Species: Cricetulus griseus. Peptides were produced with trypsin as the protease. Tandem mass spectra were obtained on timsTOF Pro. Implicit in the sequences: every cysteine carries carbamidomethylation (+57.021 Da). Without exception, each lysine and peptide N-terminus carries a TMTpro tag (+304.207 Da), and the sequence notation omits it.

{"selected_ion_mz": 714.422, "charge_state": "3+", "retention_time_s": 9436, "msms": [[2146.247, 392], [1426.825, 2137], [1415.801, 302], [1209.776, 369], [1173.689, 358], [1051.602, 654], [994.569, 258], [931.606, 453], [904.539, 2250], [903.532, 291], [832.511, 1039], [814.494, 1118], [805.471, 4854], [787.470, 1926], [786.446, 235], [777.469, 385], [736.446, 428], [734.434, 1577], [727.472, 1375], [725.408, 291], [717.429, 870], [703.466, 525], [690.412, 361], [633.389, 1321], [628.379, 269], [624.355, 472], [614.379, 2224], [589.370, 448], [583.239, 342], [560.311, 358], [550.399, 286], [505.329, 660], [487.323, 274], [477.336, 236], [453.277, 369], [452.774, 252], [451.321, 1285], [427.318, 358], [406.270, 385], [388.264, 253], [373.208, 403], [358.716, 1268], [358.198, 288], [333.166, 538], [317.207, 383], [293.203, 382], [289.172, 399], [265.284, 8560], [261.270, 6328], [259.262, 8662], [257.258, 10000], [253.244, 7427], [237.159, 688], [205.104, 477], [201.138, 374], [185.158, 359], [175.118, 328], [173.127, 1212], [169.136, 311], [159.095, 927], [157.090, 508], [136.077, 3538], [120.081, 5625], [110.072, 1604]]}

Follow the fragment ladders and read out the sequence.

Precursor: m/z 714.422; charge: 3+; neutral mass: 2140.244 Da.

y ions: C-terminus first, starting mass water plus a proton (19.018):
y1 451.321: +432.303 = K(+304.21)
y2 614.379: +163.058 = Y
y3 727.472: +113.093 = L/I
y4 814.494: +87.022 = S
How far from the last y ion to MH+? 1326.76 = an unread stretch

b series | from N-terminus | start H+ (1.007):
b1 406.270: +405.263 = T with the terminal +304.21
b2 505.329: +99.059 = V
b3 633.389: +128.060 = Q
b4 734.434: +101.045 = T
b5 805.471: +71.037 = A
b6 904.539: +99.068 = V
b7 1051.602: +147.063 = F

Given the precursor mass, the b ion at 1051.602 and the y ion at 814.494 break bonds that are 276.16 apart: a gap, perhaps L/I + Y

Reading, N- to C-terminus: TVQTAVF[gap 276.16]SLYK (unresolved stretches are given as masses). Leu and Ile weigh the same, so both are written L.

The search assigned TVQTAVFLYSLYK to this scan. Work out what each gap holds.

276.16 Da is LY, whose residues add up to 276.147.
The whole peptide comes to 2140.243 Da, against 2140.244 measured.

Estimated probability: 0.99
Explained peaks:
ion	m/z
imm F	120.081
imm Y	136.077
b1	406.270
y1	451.321
a2	477.336
b2-H2O	487.323
b2	505.329
y2	614.379
b3	633.389
y3	727.472
b4	734.434
b5-H2O	787.470
b5	805.471
y4	814.494
b6	904.539
b7	1051.602